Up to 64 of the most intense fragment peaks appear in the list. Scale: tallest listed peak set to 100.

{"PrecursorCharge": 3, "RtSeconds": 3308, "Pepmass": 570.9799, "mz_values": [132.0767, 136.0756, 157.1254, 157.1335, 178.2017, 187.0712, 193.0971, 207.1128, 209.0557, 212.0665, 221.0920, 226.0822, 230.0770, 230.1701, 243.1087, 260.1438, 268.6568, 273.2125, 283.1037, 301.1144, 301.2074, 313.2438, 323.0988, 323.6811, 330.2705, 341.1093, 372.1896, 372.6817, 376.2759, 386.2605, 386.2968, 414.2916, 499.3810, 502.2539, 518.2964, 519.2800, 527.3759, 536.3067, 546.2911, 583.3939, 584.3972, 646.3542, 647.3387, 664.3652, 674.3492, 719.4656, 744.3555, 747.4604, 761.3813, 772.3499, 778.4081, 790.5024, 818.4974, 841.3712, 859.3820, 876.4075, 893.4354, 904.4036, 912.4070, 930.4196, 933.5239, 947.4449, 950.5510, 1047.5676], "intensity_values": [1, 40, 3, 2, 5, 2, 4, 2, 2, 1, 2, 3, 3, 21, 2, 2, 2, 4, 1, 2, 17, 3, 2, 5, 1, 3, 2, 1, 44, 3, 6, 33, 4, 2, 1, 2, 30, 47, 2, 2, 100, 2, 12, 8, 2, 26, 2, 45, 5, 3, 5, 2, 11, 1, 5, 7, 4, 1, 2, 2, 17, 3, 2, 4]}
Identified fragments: 376.28: y1 +K(+229.16), 536.31: y2 +C(+57.02), 268.66: y2^2, 664.37: y3 +Q, 778.41: y4 +N, 893.44: y5 +D, 301.21: b1 +(+229.16)-A, 414.29: b2 +L, 527.38: b3 +L, 584.40: b4 +G, 747.46: b5 +Y, 818.50: b6 +A, 933.52: b7 +D, 1047.57: b8 +N, 518.30: y2-18, 519.28: y2-17, 260.14: y2-17^2, 646.35: y3-18, 647.34: y3-17, 761.38: y4-17, 876.41: y5-17, 947.44: y6-17, 273.21: a1, 386.30: a2, 499.38: a3, 719.47: a5, 790.50: a6, 187.07: AD internal, 193.10: GY-28 internal, 221.09: GY internal, 230.08: DN internal, 243.11: NQ internal, 301.11: ADN internal, 136.08: imm Y, 230.17: whole tag
Possible sequences:
- (+229.16)-ALLGYADNQC(+57.02)K(+229.16) - 99%
Calculated mass: 1709.9176 Da; Precursor error: +0.1 ppm; Explained intensity: 89%; Backbone bonds with an ion: 10 of 10; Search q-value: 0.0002; Protein match: Glyoxalase domain-containing protein 4 (Glod4, Q9CPV4); Organism: Mus musculus; Residues whose order the peaks leave open: none

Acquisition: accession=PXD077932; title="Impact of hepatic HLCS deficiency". The specimen is from Mus musculus. Enzyme used for proteolysis: trypsin. The mass spectrometer used was Orbitrap Fusion Lumos, with HCD as the fragmentation method.